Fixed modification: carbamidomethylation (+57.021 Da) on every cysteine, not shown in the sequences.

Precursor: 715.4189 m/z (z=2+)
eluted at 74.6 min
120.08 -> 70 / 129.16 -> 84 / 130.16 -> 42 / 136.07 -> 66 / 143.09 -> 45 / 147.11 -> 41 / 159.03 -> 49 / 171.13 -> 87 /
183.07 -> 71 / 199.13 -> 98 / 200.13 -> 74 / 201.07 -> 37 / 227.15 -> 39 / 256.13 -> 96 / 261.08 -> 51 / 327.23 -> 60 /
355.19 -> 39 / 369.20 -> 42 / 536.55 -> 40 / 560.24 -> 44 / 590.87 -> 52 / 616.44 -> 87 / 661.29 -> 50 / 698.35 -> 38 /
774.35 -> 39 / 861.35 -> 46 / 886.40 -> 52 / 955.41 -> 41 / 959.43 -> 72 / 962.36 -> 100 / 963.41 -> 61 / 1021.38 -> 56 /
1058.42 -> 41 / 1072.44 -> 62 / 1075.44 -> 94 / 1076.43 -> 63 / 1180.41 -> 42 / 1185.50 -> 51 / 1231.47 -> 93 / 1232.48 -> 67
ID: VVGVLTSLTGDLAGK
Certainty: 99%
PTMs: none
Elemental formula: C63H112N16O21
Precursor mass error: +3.1 ppm
Explained intensity: 46%
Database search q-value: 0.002
From protein: Arginine kinase (A0A913Y1U4)
Protein's organism: Exaiptasia diaphana
Residues the ladder does not order: G10-G14
Peak annotations: 147.11 y1; 171.13 a2; 199.13 b2; 256.13 b3; 355.19 b4; 560.24 y6; 616.44 y13(2+); 661.29 y7; 774.35 y8; 861.35 y9; 962.36 y10; 963.41 y10+i; 1075.44 y11; 1076.43 y11+i; 1231.47 y13; 1232.48 y13+i

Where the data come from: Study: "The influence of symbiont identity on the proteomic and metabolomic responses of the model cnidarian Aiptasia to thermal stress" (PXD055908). Source species: Exaiptasia diaphana. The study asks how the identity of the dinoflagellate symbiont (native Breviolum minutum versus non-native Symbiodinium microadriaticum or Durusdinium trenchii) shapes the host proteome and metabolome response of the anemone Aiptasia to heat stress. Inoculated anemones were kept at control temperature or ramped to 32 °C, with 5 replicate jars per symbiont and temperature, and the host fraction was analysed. Sample details: material: host tissue fraction (symbionts removed). Proteolytic enzyme: trypsin. Instrument = Orbitrap Fusion Lumos; fragmentation = HCD. Expect fragment mass errors of up to 0.5 m/z.